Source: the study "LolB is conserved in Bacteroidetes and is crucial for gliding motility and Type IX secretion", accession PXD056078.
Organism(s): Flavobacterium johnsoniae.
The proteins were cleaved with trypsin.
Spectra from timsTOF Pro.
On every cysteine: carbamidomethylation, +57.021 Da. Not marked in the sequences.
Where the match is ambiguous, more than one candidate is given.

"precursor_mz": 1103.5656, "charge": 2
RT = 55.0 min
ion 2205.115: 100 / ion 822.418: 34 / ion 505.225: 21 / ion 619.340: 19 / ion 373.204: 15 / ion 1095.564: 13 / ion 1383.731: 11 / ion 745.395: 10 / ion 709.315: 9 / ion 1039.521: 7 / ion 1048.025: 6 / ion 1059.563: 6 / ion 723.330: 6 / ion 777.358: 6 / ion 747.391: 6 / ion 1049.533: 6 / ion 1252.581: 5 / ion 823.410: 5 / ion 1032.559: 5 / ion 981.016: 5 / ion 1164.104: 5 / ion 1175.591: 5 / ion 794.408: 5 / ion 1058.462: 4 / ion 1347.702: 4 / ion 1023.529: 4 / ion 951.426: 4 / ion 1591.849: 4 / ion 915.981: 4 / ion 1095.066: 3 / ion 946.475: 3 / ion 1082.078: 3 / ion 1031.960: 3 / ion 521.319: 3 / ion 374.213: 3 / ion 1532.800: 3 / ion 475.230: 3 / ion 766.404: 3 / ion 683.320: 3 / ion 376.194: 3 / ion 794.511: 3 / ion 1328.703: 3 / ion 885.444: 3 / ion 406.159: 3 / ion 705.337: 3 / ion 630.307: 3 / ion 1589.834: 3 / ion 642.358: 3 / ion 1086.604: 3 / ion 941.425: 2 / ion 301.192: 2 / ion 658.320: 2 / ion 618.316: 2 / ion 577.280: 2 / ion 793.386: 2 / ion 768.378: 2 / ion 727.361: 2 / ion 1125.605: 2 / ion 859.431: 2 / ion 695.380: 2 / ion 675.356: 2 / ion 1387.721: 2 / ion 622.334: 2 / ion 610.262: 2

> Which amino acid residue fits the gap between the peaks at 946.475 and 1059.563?
Gap of 113.088 observed, consistent with residue mass 113.084 for leucine or isoleucine (L/I).

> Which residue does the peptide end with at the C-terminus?
Lysine (K).

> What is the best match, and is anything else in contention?
VFEELGFPLDLSNPQFPEK (strong); else VFEELGFPLNLSNPQFPEK selected as M+1 (very weak)
Different peptides fit this precursor.

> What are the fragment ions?
822.418 b7 | 505.225 b4 | 373.204 y3 | 745.395 y6 | 1059.563 y9 | 1032.559 b9 | 1347.702 b12 | 915.981 y16(2+) | 1095.066 p-17(2+) | 946.475 y8 | 766.404 y13(2+) | 376.194 b3 | 618.316 b5 | 859.431 y7 | 675.356 b6

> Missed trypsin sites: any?
None present.

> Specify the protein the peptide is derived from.
ADP-heptose:LPS heptosyltransferase (SAMN05444388_101900, A0A1M5HKM3), residues 135 to 153.

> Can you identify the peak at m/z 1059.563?
That's y9 at m/z 1059.563, in other words the last 9 residues (LSNPQFPEK), charge 1+.

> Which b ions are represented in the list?
b3, b4, b5, b6, b7, b9 and b12.